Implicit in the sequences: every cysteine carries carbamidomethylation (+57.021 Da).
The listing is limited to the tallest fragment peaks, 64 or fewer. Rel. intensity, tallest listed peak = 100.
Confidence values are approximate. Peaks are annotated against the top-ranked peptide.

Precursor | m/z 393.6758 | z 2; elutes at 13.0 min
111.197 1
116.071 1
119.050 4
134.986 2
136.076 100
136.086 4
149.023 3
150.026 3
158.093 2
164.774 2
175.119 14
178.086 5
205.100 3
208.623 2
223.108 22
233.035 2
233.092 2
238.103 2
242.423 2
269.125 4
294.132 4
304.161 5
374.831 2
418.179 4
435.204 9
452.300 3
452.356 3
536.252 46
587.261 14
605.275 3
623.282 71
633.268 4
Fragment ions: 175.119 y1 | 304.161 y2 | 435.204 y3 | 536.252 y4 | 623.282 y5 | 158.093 y1-NH3 | 418.179 y3-NH3 | 605.275 y5-H2O | 233.092 b2-H2O | 223.108 a2 | 136.076 immonium Y
Sequences that fit: {"YSTMER": 0.99}
Calculated mass: 785.3378 Da
Intensity explained: 80%
Backbone bonds with an ion: 5 of 5
Species: Homo sapiens

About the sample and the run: In terms of species, the sample is from Homo sapiens. Digestion protease: trypsin. Fragmentation | HCD.